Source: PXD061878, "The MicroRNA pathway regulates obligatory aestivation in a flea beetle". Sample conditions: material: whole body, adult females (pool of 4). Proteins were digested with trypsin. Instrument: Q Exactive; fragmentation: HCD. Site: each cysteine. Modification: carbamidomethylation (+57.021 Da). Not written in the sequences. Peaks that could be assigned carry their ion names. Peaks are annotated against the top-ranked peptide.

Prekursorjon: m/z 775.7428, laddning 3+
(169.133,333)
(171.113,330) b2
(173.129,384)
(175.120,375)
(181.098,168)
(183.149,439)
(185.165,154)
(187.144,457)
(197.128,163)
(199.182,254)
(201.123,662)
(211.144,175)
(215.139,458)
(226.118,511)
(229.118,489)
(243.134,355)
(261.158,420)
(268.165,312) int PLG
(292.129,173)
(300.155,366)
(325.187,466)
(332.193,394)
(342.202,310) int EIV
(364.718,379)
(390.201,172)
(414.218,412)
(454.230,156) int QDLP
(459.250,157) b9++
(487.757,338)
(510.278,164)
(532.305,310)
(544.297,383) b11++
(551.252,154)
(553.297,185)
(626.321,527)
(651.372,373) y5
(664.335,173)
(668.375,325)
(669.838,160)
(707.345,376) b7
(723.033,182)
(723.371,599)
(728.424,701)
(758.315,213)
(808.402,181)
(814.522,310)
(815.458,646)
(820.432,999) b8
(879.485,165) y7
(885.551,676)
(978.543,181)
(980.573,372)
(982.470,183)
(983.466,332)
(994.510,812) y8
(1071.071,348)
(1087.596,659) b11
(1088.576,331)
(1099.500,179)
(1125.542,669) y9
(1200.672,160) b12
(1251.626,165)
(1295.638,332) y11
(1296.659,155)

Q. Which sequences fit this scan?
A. {"IGGVHQDLPLGLMDDIYEIVK": "very strong, 99%"}

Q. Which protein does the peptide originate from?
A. Complex I-49kD (PSYICH_LOCUS13401, A0A9P0D245), residues 220 to 240.

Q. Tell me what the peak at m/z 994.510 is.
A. The ion y8 gives the peak at m/z 994.510; it corresponds to the last 8 residues (DDIYEIVK), charge 1+.

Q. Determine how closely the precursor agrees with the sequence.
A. That is an error of -0.9 ppm, since the calculated m/z is 775.7435.

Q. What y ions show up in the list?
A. y5, y7, y8, y9 and y11.